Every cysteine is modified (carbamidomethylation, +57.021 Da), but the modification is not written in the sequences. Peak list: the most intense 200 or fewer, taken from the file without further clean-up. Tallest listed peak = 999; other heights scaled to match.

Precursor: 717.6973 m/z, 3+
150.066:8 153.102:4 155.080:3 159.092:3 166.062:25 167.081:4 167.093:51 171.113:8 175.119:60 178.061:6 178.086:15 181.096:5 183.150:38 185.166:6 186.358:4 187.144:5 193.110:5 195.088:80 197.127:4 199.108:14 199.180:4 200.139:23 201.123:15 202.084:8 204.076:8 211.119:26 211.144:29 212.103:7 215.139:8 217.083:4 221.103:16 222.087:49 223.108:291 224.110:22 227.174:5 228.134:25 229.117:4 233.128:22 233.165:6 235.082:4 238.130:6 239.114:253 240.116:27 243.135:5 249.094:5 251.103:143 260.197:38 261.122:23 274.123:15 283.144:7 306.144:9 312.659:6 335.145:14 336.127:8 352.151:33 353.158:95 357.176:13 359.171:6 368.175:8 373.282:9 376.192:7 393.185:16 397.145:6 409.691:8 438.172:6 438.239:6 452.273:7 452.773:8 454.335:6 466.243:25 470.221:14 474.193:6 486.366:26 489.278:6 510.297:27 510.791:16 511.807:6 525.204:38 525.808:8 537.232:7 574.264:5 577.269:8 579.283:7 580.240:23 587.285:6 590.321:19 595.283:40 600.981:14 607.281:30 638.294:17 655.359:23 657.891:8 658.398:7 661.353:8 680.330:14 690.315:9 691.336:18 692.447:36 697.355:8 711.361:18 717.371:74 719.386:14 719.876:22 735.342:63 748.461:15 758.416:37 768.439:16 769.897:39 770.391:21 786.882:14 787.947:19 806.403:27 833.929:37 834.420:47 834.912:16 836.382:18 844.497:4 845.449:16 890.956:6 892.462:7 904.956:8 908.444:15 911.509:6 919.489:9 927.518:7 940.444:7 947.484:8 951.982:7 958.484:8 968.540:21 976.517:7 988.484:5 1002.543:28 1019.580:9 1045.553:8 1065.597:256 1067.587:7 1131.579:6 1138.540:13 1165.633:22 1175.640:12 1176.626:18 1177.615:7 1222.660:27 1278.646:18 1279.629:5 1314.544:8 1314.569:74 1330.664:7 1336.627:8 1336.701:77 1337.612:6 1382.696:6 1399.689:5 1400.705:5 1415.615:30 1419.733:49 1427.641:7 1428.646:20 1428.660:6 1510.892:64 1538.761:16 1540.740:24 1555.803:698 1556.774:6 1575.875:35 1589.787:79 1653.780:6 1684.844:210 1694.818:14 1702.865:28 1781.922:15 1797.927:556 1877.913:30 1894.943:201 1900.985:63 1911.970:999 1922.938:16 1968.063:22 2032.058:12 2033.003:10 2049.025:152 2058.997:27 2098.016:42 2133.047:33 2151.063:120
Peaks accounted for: y3^2 (187.144), a2 (223.108), a2+i (224.110), b2 (251.103), y2 (260.197), b3 (352.151), y3 (373.282), y4 (486.366), y6 (748.461), y14-NH3^2 (786.882), y8 (968.540), y9 (1065.597), y10-H2O (1175.640), y10-NH3 (1176.626), y14 (1589.787), y16-H2O (1781.922), y17 (1900.985)
Matches: {"SYTPISGDHQPGYFDLLIK": "95%"}
Mods: none
Calculated mass: 2150.0684 Da
Precursor mass error: +0.8 ppm
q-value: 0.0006
From protein: NADH-cytochrome b5 reductase (SMACR_08879, A0A8S9A0G8)
Observed mass: 2150.070 Da
Further peaks fit a co-eluting peptide: THNLEPYFESFINNLRR, 3+, precursor 717.36. Ions: y1 (175.119), b2 (239.114), b3 (353.158), b4 (466.243), b5 (595.283), y8 (1019.580), y12 (1555.803), y13 (1684.844), y14 (1797.927), y15 (1911.970), y16 (2049.025)

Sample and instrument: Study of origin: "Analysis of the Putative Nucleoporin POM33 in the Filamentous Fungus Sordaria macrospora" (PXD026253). Sample source (organism): Sordaria macrospora. Sample conditions: material: mycelium; medium: biomalt maize medium (BMM), liquid; time: 3 days growth; extract: anti-TagRFP-T pulldown, in-gel tryptic digest. The digestion used trypsin. Instrument | Q Exactive HF. Multiply charged fragments may be listed at their singly charged m/z, since the data were charge-deconvoluted.